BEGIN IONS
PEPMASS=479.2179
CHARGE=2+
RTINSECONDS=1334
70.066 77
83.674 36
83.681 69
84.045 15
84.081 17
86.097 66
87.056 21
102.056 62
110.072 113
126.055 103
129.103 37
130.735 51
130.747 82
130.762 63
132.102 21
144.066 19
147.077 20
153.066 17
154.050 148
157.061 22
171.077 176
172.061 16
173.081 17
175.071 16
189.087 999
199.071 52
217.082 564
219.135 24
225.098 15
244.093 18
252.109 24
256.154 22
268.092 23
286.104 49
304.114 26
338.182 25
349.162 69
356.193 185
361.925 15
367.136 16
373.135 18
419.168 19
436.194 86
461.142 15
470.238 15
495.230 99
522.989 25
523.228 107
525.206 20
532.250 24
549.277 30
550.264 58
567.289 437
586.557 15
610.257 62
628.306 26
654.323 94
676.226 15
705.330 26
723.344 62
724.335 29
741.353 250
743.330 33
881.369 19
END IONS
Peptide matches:
1. SESSPNHSL	0.99
Precursor mass error: +1.4 ppm
Cleavages seen: 7 of 8
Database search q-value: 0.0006
From protein: Kinase D-interacting substrate of 220 kDa (KIDINS220, Q9ULH0)
Location: 1591-1599
Taxon: Homo sapiens
Order not shown by the fragments: S1-E2
Assignments: 189.09 -> a2, 217.08 -> b2, 567.29 -> y5, 741.35 -> y7, 356.19 -> y3, 110.07 -> H immonium, 654.32 -> y6, 436.19 -> internal-SPNH, 70.07 -> P immonium, 349.16 -> internal-PNH, 86.10 -> L/I immonium, 102.06 -> E immonium, 723.34 -> y7-18, 550.26 -> y5-17, 199.07 -> b2-18, 286.10 -> b3-18, 549.28 -> y5-18, 304.11 -> b3, 338.18 -> y3-18, 252.11 -> internal-NH, 219.14 -> y2, 157.06 -> internal-SS-18, 87.06 -> N immonium, 132.10 -> y1, 147.08 -> internal-SS-28, 373.14 -> b4-18, 175.07 -> internal-SS, 84.05 -> E-18 immonium, 470.24 -> y4, 225.10 -> internal-HS

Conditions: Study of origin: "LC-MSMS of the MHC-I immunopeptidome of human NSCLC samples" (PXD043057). Species of origin: Homo sapiens. Recorded for this sample: material: lung tumor tissue; clinical group: non-small cell lung carcinoma; extract: MHC class I immunoprecipitation (W6/32), eluted peptides. Enzyme: none (no digestion step). Instrument: orbitrap.